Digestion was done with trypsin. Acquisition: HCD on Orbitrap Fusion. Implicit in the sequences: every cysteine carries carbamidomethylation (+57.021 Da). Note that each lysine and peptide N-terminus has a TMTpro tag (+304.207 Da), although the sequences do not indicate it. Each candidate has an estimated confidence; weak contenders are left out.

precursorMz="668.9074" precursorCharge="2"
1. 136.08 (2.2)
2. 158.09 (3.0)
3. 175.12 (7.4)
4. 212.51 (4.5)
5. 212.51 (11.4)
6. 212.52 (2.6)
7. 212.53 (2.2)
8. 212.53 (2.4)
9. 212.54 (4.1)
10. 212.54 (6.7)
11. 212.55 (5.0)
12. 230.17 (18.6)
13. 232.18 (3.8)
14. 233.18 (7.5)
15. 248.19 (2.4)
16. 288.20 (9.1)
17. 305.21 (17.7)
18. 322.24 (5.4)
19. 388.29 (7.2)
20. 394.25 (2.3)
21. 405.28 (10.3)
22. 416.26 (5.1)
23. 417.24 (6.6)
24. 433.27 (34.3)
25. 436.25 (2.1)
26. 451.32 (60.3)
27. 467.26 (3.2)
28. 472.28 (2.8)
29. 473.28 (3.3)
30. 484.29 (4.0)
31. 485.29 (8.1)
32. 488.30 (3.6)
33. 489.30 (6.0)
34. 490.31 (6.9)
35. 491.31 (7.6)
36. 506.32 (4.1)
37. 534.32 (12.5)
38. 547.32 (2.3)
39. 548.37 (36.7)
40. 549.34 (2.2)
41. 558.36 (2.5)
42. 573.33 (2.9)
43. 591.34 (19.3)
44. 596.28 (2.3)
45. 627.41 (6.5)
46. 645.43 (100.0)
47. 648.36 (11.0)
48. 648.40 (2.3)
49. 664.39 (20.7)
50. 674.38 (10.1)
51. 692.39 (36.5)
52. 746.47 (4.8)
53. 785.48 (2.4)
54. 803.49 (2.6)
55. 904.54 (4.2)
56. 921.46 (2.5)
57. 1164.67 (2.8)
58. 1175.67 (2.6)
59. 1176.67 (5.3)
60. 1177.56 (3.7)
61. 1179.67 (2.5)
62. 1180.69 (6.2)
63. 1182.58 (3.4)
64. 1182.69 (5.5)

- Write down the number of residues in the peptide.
  A total of 7 residues.

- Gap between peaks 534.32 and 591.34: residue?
  The gap amounts to 57.02; the matching residue is glycine (G) at residue mass 57.02.

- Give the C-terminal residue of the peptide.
  K, that is, lysine.

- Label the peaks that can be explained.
  - 451.32: y1 +K
- 548.37: y2 +P
- 645.43: y3 +P
- 746.47: y4 +T
- 803.49: y5 +G
- 904.54: y6 +T
- 433.27: b1 +Q
- 534.32: b2 +T
- 591.34: b3 +G
- 692.39: b4 +T
- 627.41: y3-H2O
- 785.48: y5-H2O
- 573.33: b3-H2O
- 674.38: b4-H2O
- 405.28: a1
- 506.32: a2
- 664.39: a4
- 305.21: tag ion

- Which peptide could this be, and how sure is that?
  QTGTPPK - 99%